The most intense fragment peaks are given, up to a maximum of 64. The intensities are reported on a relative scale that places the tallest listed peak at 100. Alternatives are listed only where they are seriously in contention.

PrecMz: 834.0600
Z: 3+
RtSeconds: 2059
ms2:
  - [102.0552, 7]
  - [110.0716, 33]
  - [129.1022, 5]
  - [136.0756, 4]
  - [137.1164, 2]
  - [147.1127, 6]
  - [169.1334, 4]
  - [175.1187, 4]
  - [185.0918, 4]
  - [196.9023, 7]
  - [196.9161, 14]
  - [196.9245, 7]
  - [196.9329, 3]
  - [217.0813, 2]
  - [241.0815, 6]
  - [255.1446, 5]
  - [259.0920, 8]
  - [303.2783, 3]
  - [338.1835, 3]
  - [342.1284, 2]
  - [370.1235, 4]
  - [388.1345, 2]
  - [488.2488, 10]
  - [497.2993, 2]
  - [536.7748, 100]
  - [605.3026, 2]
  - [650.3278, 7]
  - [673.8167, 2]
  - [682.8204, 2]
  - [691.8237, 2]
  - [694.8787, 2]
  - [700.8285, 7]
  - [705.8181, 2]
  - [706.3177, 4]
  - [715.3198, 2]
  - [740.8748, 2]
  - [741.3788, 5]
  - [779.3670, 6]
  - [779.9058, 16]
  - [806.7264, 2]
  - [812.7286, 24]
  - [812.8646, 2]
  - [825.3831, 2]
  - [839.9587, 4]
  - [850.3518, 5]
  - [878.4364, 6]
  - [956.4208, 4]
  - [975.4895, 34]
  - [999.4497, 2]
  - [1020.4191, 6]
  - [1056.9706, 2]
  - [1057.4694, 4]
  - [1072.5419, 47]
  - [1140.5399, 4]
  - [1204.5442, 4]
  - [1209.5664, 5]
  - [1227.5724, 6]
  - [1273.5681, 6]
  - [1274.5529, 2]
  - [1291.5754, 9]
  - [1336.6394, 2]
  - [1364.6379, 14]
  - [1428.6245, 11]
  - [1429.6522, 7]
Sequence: LM[Oxidation]ENMRNDIASHPPVEGSYAPR (45%); LMENM[Oxidation]RNDIASHPPVEGSYAPR (45%)
Source protein: Staphylococcal nuclease domain-containing protein 1 (SND1, Q7KZF4); Position in protein: 710-731
Identified fragments under the best match: 102.0552: immonium E; 110.0716: immonium H; 136.0756: immonium Y; 175.1187: y1; 255.1446: y2-NH3; 488.2488: y9++; 536.7748: y10++; 605.3026: y11++; 650.3278: y6; 705.8181: b12-H2O++; 740.8748: y14++; 779.3670: y7; 812.7286: parent-CH4SO+++; 878.4364: y8; 956.4208: b8-CH4SO; 975.4895: y9; 1020.4191: b8; 1072.5419: y10; 1140.5399: b10-CH4SO; 1204.5442: b10; 1227.5724: b11-CH4SO; 1273.5681: b11-H2O; 1274.5529: b11-NH3; 1291.5754: b11; 1364.6379: b12-CH4SO; 1428.6245: b12

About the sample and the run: The sample derives from Homo sapiens. Recorded for this sample: strain: HEK293; material: cells; extract: total proteome; method: SILAC labelling; fraction: 04. The digestion used trypsin. MS2 fragmentation method: HCD.